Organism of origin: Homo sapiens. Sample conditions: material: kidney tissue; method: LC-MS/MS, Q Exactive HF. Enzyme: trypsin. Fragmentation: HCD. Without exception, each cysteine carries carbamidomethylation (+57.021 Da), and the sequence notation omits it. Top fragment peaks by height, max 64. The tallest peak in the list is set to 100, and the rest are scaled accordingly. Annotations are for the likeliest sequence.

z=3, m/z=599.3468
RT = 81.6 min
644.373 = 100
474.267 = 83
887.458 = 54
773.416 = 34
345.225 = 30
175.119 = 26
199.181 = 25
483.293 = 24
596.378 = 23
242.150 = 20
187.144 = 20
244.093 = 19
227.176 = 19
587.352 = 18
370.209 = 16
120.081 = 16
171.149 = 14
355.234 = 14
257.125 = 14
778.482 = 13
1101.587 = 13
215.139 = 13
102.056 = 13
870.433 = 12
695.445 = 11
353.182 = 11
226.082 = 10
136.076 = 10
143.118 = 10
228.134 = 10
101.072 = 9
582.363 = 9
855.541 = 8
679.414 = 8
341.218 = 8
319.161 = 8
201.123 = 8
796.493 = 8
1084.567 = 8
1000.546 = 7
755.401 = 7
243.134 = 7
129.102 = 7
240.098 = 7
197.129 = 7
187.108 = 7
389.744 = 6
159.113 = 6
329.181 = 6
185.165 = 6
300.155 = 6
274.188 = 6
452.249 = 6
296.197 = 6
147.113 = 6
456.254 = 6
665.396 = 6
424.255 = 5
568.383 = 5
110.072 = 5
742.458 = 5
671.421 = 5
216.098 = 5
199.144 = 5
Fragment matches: {"644.373": "y6+", "474.267": "y4+", "887.458": "y8+", "773.416": "y7+", "345.225": "y3+", "175.119": "y1+", "199.181": "a2+", "483.293": "b4+", "596.378": "b5+", "242.150": "int LQ", "187.144": "int TL-CO", "244.093": "int NE", "227.176": "b2+", "587.352": "y5+", "370.209": "int LQQ", "355.234": "b3+", "257.125": "int QQ", "778.482": "b7-H2O+", "1101.587": "y10+", "215.139": "int TL", "102.056": "imm. E", "870.433": "y8-NH3+", "695.445": "b6+", "226.082": "int NE-H2O", "228.134": "int LN", "101.072": "imm. Q", "341.218": "int QLV", "201.123": "int VT", "796.493": "b7+", "1084.567": "y10-NH3+", "1000.546": "y9+", "755.401": "y7-H2O+", "243.134": "int IE", "197.129": "int TL-H2O", "329.181": "int TLN", "300.155": "int EGI", "274.188": "y2+", "456.254": "y4-H2O+", "568.383": "a5+", "216.098": "int NE-CO"}
Candidate: ILQQLVTLNEGIEAVR (prob. 99%)
Mods: none
Calculated mass: 1795.0203 Da
Bonds covered: 14 of 15
Source protein: Leucine rich adaptor protein 1 (LURAP1, Q96LR2)
Protein positions: 76-91
Taxon: Homo sapiens
Residues whose order the peaks leave open: none